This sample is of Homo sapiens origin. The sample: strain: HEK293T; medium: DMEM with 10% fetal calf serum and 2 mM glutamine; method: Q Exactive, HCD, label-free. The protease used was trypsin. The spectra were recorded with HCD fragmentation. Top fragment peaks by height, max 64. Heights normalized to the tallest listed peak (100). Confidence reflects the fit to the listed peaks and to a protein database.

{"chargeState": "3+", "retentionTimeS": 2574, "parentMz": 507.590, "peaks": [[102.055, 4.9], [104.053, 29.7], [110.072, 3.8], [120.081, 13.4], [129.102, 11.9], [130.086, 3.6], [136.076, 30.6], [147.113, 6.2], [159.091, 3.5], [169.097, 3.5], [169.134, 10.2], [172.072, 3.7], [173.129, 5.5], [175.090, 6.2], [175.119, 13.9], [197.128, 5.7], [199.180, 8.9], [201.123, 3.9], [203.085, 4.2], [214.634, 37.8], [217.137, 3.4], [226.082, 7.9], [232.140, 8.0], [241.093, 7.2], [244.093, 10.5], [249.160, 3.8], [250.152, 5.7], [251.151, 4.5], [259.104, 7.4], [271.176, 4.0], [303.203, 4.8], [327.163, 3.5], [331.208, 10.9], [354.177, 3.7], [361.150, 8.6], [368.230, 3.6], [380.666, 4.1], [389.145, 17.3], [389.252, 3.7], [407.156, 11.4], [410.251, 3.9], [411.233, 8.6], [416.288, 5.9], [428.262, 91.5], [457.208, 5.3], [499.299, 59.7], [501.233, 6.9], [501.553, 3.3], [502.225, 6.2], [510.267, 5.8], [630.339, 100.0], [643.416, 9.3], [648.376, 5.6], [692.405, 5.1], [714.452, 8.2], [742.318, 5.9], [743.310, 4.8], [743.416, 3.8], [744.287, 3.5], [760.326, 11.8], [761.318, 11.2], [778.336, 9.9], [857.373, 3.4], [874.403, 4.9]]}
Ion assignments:
m/z 175.12: y1 +R
m/z 232.14: y2 +G
m/z 331.21: y3 +V
m/z 428.26: y4 +P
m/z 214.63: y4 2+
m/z 499.30: y5 +A
m/z 250.15: y5 2+
m/z 630.34: y6 +M
m/z 743.42: y7 +L
m/z 244.09: b2 +EN
m/z 407.16: b3 +Y
m/z 778.34: b7
m/z 410.25: y4-H2O
m/z 411.23: y4-NH3
m/z 226.08: b2-H2O
m/z 389.15: b3-H2O
m/z 502.23: b4-H2O
m/z 760.33: b7-H2O
m/z 102.06: a1
m/z 169.10: internal AP
m/z 169.13: internal PV-CO
m/z 172.07: internal GN
m/z 173.13: internal SL-CO
m/z 175.09: internal MA-CO
m/z 197.13: internal PV
m/z 201.12: internal SL
m/z 203.09: internal MA
m/z 241.09: internal GNS-H2O
m/z 259.10: internal GNS
m/z 104.05: imm M
m/z 136.08: imm Y
First choice: ENYLGNSLMAPVGR - very high
Modifications: none
Calculated monoisotopic mass: 1519.7453 Da
Cleavages seen: 9 of 13
Source protein: Multiple myeloma tumor-associated protein 2 (MMTAG2, Q9BU76)
Residues: 28-41
Order taken from the database: E1-N2, L4-S7